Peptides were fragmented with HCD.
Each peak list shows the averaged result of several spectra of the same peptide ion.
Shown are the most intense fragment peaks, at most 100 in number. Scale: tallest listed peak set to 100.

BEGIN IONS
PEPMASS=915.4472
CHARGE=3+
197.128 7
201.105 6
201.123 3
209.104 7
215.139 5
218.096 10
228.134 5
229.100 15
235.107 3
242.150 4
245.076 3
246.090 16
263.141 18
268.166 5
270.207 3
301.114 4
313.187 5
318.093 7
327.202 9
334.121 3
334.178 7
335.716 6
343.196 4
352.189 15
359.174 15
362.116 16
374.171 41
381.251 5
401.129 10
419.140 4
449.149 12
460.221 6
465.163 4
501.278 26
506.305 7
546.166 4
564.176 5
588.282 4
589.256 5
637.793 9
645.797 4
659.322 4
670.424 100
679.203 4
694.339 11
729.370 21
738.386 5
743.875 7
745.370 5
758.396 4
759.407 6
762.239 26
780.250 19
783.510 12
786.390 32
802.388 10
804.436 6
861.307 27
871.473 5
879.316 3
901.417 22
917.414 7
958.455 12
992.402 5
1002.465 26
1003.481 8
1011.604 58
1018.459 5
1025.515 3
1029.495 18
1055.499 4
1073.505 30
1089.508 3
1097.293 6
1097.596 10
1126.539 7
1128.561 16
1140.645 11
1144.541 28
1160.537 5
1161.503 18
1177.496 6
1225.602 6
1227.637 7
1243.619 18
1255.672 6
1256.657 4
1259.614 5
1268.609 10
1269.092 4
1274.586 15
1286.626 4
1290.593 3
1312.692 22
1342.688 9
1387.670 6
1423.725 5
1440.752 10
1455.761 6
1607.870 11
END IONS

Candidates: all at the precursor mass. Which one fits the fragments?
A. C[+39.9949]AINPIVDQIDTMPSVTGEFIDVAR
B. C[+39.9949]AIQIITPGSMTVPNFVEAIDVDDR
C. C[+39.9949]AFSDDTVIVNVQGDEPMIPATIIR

The answer is C. The matched b and y ions number 0 for A, 0 for B and 16 for C.

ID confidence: secure, 99%
Fragment assignments: y6 at 670.424; y9 at 1011.604; b8-H2O at 861.307; b7-H2O at 762.239; y12 at 1312.692; b7 at 780.250; b3 at 362.116; y7 at 783.510; b4 at 449.149; y10 at 1140.645; y13 at 1440.752; y6-NH3++ at 327.202; y9++ at 506.305; internal SDD at 318.093; y6++ at 335.716; y11 at 1255.672; b5 at 564.176; y13-NH3 at 1423.725; internal VNV at 313.187; b9 at 992.402; b5-H2O at 546.166; b6 at 679.203; y11 isotope at 1256.657; internal QGD at 301.114; internal SDDT at 419.140; internal FSDD at 465.163; b8 at 879.316; a3 at 334.121